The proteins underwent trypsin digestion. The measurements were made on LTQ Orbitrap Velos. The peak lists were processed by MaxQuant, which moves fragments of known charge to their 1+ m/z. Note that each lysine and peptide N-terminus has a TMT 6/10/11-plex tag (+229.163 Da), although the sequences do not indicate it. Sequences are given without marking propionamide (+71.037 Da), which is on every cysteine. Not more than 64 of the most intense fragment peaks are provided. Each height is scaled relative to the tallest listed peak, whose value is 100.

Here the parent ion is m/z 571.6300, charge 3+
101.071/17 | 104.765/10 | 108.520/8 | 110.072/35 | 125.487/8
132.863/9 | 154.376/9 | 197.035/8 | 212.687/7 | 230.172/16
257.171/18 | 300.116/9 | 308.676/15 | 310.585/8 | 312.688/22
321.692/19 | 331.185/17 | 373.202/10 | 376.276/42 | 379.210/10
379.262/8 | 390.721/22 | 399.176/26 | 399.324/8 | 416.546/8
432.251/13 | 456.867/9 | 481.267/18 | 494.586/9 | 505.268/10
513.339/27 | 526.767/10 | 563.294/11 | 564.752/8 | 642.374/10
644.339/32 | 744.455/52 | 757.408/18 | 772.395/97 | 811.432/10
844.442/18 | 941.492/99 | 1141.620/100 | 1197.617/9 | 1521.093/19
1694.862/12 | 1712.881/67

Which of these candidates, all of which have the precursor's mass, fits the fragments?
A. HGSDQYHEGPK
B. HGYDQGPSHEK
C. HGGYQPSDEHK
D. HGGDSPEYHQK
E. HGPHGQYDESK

Candidate C, HGGYQPSDEHK.

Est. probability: 99%
Peak assignments:
Imm-Q	101.071
Imm-H	110.072
intact tag	230.172
y2^2+	257.171
y3-18^2+	312.688
y3^2+	321.692
y1	376.276
y4^2+	379.210
b3	481.267
y2	513.339
y7-17^2+	526.767
y3	642.374
b4	644.339
y4	757.408
b5	772.395
y5	844.442
y6	941.492
prec	1712.881